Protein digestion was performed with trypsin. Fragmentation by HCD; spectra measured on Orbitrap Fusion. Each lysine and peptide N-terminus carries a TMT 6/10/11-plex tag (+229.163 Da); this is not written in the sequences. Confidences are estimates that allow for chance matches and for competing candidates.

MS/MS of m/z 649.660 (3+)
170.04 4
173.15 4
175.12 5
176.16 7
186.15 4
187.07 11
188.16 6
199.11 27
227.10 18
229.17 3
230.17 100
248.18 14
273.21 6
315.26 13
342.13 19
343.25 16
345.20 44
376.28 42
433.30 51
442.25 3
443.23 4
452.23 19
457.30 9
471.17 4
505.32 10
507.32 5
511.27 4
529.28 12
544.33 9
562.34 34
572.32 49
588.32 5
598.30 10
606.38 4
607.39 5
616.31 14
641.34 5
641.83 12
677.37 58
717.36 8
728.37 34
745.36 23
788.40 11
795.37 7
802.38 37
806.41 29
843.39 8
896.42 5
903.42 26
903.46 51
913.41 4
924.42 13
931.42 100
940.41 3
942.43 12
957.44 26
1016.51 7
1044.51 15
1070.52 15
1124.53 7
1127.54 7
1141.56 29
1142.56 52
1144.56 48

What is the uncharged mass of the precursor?
In daltons, 1945.958, from (m/z − 1.00728) × 3.

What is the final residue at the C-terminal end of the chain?
Lysine, written K.

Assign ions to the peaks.
187.07 (EG internal); 199.11 (PE-CO internal); 227.10 (PE internal); 230.17 (intact tag); 342.13 (PED internal); 345.20 (b1); 376.28 (y1); 433.30 (y2); 442.25 (b2); 443.23 (y6-H2O(2+)); 452.23 (y6(2+)); 471.17 (PEDE internal); 511.27 (b3-H2O); 529.28 (b3); 544.33 (y3-H2O); 562.34 (y3); 588.32 (a4); 598.30 (b4-H2O); 616.31 (b4); 677.37 (y4); 717.36 (a5); 745.36 (b5); 788.40 (y5-H2O); 802.38 (b6); 806.41 (y5); 903.42 (a7); 903.46 (y6); 913.41 (b7-H2O); 931.42 (b7); 1016.51 (a8); 1044.51 (b8); 1141.56 (b9)

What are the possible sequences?
DPSSEGELPEDEGK 99%